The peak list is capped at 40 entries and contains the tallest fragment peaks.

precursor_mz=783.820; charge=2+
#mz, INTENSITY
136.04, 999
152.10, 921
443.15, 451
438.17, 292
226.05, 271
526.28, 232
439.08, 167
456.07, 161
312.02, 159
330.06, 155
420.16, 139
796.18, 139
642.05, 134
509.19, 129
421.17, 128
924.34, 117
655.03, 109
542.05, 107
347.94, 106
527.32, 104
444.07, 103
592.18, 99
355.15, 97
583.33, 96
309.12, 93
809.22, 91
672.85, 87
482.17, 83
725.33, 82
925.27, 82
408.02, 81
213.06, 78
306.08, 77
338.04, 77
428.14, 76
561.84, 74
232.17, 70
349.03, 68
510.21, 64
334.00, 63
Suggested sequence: (-nh3)-QNETADEATT(ph)PQAK
Chance of being right: 0.90
Other contenders: (-nh3)-QNETADEAT(ph)TPQAK (0.05)
The doubt is over which residue is modified.
Mods: ammonia loss on the N-terminus and phosphorylation on T10; Elemental formula: C60H96N17O30P; Theoretical neutral mass: 1565.6247 Da; Explained intensity: 35%; Bond coverage: 7 of 13; From protein: Nucleolar and coiled-body phosphoprotein 1 (Nolc1, E9Q5C9)
What each peak is under the best match: 443.15: y4 | 725.33: y6 | 796.18: y7 | 226.05: b2 | 355.15: b3 | 456.07: b4 | 642.05: b6 | 526.28: y5-H3PO4 | 338.04: b3-NH3 | 438.17: b4-H2O | 509.19: b5-H2O | 428.14: a4 | 444.07: y4 iso1 | 527.32: y5-H3PO4 iso1

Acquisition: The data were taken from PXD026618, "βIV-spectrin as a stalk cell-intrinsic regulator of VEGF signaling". The sample was taken from Mus musculus. Recorded for this sample: material: endothelial cells; extract: phosphopeptide enrichment, TiO2. Analysis was carried out on Orbitrap Fusion Lumos. The fragment scans are low resolution (about ±0.5 m/z).